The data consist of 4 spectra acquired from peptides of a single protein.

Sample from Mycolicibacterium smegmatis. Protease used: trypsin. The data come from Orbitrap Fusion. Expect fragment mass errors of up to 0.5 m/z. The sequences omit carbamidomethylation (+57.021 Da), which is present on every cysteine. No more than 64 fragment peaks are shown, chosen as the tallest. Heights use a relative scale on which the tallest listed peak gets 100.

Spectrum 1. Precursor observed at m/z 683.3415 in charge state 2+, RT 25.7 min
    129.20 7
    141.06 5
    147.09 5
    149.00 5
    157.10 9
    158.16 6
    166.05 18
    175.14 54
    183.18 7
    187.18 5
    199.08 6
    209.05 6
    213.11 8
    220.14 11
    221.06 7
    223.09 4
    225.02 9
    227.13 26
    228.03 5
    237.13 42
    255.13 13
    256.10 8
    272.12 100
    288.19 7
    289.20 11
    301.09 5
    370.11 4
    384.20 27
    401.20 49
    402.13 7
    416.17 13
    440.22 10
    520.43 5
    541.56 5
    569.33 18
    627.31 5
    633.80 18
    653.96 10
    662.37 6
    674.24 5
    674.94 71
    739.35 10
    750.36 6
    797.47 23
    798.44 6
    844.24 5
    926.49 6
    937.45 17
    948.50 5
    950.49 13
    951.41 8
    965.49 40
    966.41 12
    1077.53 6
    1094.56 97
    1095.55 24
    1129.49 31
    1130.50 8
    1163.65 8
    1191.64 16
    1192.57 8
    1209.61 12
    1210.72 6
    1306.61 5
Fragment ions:
mz,ion
175.14,y1 +R
401.20,y3 +PE
627.31,y5 +PE
797.47,y7 +LG
926.49,y8 +E
1094.56,y10 +PA
1209.61,y11 +D
272.12,b2 +RD
440.22,b4 +PA
569.33,b5 +E
739.35,b7 +LG
965.49,b9 +PE
1191.64,b11 +PE
157.10,y1-H2O
384.20,y3-NH3
1077.53,y10-NH3
255.13,b2-NH3
948.50,b9-NH3
129.20,a1
937.45,a9
402.13,y3 isotope
798.44,y7 isotope
966.41,b9 isotope
1095.55,y10 isotope
1210.72,y11 isotope
Peptide call: RDPAELGPEPER
Assignment confidence: 99%
Also possible: n/a

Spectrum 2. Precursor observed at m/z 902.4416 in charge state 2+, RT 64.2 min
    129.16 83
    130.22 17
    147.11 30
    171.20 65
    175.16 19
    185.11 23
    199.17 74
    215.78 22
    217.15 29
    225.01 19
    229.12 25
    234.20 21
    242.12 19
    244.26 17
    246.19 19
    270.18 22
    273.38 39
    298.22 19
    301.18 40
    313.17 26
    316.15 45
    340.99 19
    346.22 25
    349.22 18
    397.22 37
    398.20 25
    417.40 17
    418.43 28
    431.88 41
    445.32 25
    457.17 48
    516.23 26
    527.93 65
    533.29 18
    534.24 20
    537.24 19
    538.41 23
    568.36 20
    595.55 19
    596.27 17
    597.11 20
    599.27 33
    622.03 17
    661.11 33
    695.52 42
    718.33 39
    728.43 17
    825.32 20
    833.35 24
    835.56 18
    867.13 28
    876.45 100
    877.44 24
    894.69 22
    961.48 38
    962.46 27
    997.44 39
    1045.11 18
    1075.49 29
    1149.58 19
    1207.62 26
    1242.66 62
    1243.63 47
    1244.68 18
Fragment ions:
mz,ion
147.11,y1 +K
246.19,y2 +V
533.29,y5 +DGD
718.33,y8 +GGA
833.35,y9 +D
417.40,y9^2
961.48,y11 +GA
1242.66,y14 +PAL
622.03,y14^2
695.52,y15^2 +F
199.17,b2 +VV
129.16,y1-H2O
229.12,y2-NH3
516.23,y5-NH3
397.22,b4-H2O
171.20,a2
534.24,a5
962.46,y11 isotope
1243.63,y14 isotope
Peptide call: VVESFPALGADGGADGDVK
Assignment confidence: 99%
Also possible: n/a

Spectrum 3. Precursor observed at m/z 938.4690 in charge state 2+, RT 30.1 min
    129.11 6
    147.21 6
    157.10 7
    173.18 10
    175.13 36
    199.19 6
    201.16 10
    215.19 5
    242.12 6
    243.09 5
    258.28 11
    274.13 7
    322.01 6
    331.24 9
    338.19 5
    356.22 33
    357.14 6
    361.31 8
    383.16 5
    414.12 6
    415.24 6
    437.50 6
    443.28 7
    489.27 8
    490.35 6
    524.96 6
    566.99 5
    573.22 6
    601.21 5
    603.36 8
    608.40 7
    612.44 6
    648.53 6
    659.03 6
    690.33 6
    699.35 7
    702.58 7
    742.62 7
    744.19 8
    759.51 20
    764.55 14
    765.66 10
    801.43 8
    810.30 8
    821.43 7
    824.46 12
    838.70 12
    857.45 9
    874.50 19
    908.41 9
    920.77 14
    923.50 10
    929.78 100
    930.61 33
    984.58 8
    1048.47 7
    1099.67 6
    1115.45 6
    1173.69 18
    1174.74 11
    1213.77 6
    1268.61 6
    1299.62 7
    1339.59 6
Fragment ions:
mz,ion
175.13,y1 +R
361.31,y2 +W
489.27,y3 +K
759.51,y5 +RN
874.50,y6 +D
566.99,y8^2 +EE
659.03,y10^2 +AI
702.58,y11^2 +S
838.70,y14^2 +QGS
201.16,b2 +SL
157.10,y1-H2O
857.45,y6-NH3
1115.45,y8-NH3
1299.62,y10-NH3
984.58,b10-H2O
173.18,a2
929.78,p-H2O^2
Peptide call: SLQGSSAIEEDRNKWR
Assignment confidence: 99%
Also possible: n/a

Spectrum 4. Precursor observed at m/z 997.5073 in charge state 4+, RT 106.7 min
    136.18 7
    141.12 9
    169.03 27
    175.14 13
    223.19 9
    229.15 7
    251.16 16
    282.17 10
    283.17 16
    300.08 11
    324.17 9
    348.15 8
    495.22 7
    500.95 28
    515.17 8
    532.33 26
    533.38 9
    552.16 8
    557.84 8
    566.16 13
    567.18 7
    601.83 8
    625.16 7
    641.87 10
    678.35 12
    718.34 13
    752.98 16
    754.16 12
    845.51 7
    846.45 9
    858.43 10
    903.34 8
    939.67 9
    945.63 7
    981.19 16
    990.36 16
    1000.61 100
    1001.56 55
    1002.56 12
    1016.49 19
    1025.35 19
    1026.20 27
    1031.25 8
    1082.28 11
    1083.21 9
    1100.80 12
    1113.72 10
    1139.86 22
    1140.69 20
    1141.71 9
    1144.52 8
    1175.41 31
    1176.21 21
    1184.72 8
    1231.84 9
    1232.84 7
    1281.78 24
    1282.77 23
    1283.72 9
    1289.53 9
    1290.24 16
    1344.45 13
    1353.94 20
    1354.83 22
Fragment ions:
mz,ion
175.14,y1 +R
532.33,y4 +PFI
718.34,y5 +W
846.45,y6 +Q
903.34,y7 +G
1000.61,y8 +P
500.95,y8^2
1113.72,y9 +L
1184.72,y10 +A
1281.78,y11 +P
251.16,b2 +HL
845.51,b7
1031.25,b9 +EG
625.16,b11^2 +FA
752.98,b13^2 +VR
939.67,b16^2 +PLY
990.36,b17^2 +T
1082.28,b19^2 +AL
1139.86,b20^2 +D
1175.41,b21^2 +A
1231.84,b22^2 +L
1289.53,b23^2 +D
1353.94,b24^2 +E
348.15,b3-H2O
981.19,b17-H2O^2
1016.49,b18-H2O^2
223.19,a2
136.18,Y immonium
533.38,y4 isotope
1001.56,y8 isotope
1282.77,y11 isotope
Peptide call: HLDSQTYEGFAVRPLYTALDALDEPALPGQWPFIR
Assignment confidence: 99%
Also possible: n/a

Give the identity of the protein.
Methylmalonyl-CoA mutase small subunit (mutA, A0QX35).

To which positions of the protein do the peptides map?
SLQGSSAIEEDRNKWR (2-17), RDPAELGPEPER (30-41), HLDSQTYEGFAVRPLYTALDALDEPALPGQWPFIR (42-76), VVESFPALGADGGADGDVK (90-108).

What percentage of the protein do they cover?
Of 623 residues, they cover 82 (13%).